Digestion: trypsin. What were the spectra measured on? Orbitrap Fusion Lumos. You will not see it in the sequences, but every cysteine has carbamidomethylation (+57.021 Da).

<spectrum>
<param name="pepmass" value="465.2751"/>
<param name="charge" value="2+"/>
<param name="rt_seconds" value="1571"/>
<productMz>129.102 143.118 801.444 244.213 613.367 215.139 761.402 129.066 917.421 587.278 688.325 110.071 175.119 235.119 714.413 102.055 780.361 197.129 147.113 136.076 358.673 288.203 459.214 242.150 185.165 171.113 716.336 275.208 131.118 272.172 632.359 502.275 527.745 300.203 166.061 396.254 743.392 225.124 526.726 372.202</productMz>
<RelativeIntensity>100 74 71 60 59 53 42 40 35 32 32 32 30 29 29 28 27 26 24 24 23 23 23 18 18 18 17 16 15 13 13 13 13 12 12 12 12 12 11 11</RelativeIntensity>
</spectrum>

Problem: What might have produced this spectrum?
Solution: KSTPVELR, secure, 99%

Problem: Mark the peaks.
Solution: 102.055 = immonium E | 175.119 = y1+ | 288.203 = y2+ | 613.367 = y5+ | 714.413 = y6+ | 801.444 = y7+

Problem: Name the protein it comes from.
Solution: Leukocyte-endothelial cell adhesion molecule 3, putative (EHI_201200, C4M6P9), residues 8 to 15.

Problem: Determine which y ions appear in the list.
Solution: y1, y2, y5, y6 and y7.

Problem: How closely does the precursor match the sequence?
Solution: Theory gives m/z 465.2744; the error is then +1.6 ppm.